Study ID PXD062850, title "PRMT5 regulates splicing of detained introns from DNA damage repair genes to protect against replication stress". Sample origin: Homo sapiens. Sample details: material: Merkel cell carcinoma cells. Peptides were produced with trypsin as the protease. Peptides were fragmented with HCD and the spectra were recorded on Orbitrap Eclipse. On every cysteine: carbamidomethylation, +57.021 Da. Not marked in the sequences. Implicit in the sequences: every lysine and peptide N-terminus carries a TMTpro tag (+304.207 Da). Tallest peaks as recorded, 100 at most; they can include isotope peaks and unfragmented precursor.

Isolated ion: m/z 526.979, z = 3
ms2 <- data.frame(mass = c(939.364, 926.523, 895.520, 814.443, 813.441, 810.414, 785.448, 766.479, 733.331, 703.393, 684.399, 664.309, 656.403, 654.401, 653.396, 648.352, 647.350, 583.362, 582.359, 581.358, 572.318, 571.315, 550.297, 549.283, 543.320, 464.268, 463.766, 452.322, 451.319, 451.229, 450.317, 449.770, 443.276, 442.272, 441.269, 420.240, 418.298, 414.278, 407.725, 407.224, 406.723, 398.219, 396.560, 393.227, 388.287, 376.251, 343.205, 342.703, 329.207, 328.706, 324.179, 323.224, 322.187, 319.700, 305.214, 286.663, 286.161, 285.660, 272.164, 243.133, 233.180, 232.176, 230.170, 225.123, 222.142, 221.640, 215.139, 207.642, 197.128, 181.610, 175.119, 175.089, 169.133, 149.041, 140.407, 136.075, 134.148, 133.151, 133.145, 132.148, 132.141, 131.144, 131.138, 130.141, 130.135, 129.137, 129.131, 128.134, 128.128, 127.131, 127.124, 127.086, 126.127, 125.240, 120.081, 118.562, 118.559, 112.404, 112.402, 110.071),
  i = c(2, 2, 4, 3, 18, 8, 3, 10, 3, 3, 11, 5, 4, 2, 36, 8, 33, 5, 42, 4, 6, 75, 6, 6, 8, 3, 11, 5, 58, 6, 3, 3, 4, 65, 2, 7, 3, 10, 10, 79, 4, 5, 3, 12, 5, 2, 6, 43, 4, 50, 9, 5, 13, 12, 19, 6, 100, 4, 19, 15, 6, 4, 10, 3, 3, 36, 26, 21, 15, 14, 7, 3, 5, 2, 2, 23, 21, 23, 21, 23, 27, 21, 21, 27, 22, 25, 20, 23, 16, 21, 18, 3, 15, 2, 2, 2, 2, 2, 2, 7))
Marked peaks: 451.319 y1, 582.359 y2, 653.396 y3, 766.479 y4, 895.520 y5, 442.272 b1, 221.640 b1++, 571.315 b2, 286.161 b2++, 684.399 b3, 342.703 b3++, 813.441 b4, 407.224 b4++, 926.523 b5, 463.766 b5++, 398.219 b4-H2O++, 414.278 a1, 543.320 a2, 656.403 a3, 785.448 a4, 215.139 int. EI-CO, 225.123 int. EI-H2O, 243.133 int. EI, 110.071 Imm-H, 305.214 whole tag, 126.127 reporter ion, 127.124 reporter ion, 127.131 reporter ion, 128.128 reporter ion, 128.134 reporter ion, 129.131 reporter ion, 129.137 reporter ion, 130.135 reporter ion, 130.141 reporter ion, 131.138 reporter ion, 131.144 reporter ion, 132.141 reporter ion, 132.148 reporter ion, 133.145 reporter ion, 133.151 reporter ion, 134.148 reporter ion, 222.142 b1++ isotope, 286.663 b2++ isotope, 343.205 b3++ isotope, 407.725 b4++ isotope, 443.276 b1 isotope, 452.322 y1 isotope, 464.268 b5++ isotope, 572.318 b2 isotope, 583.362 y2 isotope, 654.401 y3 isotope, 814.443 b4 isotope
Peptide: HEIELAMK, 99%
Modified residues: only the fixed ones | Elemental formula: C58[13C]14H121N13[15N]4O19S | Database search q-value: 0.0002 | Order not shown by the fragments: none